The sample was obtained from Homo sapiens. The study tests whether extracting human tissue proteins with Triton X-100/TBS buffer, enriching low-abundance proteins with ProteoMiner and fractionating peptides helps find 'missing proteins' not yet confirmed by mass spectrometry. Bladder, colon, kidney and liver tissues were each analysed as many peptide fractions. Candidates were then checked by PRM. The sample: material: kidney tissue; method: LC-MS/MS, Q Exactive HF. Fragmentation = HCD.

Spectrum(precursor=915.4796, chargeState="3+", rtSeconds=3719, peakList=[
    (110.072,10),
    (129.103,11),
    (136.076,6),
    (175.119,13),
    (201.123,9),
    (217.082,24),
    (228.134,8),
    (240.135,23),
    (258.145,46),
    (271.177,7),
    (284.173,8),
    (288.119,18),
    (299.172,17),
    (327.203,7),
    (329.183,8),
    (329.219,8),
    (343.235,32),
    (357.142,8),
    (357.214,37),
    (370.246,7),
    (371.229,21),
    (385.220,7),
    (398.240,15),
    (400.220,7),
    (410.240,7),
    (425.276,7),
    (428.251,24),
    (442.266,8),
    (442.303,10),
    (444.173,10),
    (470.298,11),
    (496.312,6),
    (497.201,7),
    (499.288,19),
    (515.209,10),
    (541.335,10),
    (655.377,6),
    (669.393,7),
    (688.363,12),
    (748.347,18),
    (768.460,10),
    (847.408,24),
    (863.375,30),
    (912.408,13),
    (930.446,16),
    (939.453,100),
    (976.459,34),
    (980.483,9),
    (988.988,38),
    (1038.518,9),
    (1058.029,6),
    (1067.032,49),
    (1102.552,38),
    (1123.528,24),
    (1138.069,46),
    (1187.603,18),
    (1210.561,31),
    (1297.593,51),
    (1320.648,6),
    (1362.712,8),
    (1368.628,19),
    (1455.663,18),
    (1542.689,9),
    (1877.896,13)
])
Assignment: ISGLVAAGVVPSPFEHC[Carbamidomethyl]HVVTTTTHK
Confidence in the match: secure, 99%
Modified residues: carbamidomethylation on C17 | Molecular formula: C122H194N34O36S | Precursor mass error: +2.0 ppm | Matched intensity: 58% | Cleavages seen: 14 of 25 | Organism: Homo sapiens | Order not fixed by the main ion series: I1-S2, P11-S12, P13-E15, H16-V20, H25-K26
Assigned peaks: {"939.453": "y16^2+", "1067.032": "y19^2+", "1138.069": "y21^2+", "258.145": "b3", "988.988": "y17^2+", "1102.552": "y20^2+", "357.214": "int. SGLV", "343.235": "a4", "847.408": "y14^2+", "240.135": "b3-H2O", "371.229": "b4", "1187.603": "y22^2+", "299.172": "int. VAAG", "930.446": "y16-H2O^2+", "1877.896": "y16", "688.363": "y6", "470.298": "b5", "129.103": "y1-H2O", "110.072": "imm(H)", "541.335": "b6", "442.303": "a5", "768.460": "b9", "1038.518": "y18^2+", "201.123": "b2", "228.134": "int. AGV", "284.173": "y2", "669.393": "b8", "327.203": "int. AGVV", "385.220": "y3", "1058.029": "y19-H2O^2+", "1320.648": "y11"}